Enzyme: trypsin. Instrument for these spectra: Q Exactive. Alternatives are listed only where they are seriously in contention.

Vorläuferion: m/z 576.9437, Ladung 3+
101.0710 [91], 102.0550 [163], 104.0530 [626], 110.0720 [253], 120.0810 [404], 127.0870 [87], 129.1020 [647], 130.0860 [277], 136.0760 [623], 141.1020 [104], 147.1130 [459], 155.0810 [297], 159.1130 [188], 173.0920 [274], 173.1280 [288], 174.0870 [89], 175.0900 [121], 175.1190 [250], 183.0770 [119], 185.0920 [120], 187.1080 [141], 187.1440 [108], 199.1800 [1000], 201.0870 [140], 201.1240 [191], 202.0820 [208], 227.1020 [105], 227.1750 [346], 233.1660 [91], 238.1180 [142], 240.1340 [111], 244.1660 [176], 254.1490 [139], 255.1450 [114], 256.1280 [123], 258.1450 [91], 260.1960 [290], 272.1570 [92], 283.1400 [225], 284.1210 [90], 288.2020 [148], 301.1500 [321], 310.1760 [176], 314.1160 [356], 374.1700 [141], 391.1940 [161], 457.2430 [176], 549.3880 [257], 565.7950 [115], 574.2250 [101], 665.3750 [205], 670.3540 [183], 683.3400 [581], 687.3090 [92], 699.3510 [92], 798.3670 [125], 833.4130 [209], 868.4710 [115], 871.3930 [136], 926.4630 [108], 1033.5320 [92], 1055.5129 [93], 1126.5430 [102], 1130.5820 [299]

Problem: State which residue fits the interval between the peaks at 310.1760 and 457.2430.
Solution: The residue matching the gap of 147.0670 is phenylalanine (F), residue mass 147.0684.

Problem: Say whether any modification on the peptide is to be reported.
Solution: None to report.

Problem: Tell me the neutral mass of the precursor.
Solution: It comes to 1727.809 Da, via (m/z − 1.00728) × 3.

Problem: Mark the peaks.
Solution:
y1-H2O	129.1020
imm(M)	104.0530
imm(Y)	136.0760
y5	683.3400
y1	147.1130
imm(F)	120.0810
b3-H2O	314.1160
y1-NH3	130.0860
a2	173.0920
y3	457.2430
y2	310.1760
a1	102.0550
PEF internal	374.1700
b2	201.0870
y6	798.3670
b2-H2O	183.0770
y7	926.4630
y9	1126.5430
y8	1055.5129
y12(2+)	699.3510

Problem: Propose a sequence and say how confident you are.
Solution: EAMASLAEKDPEFYK
Match confidence: 99%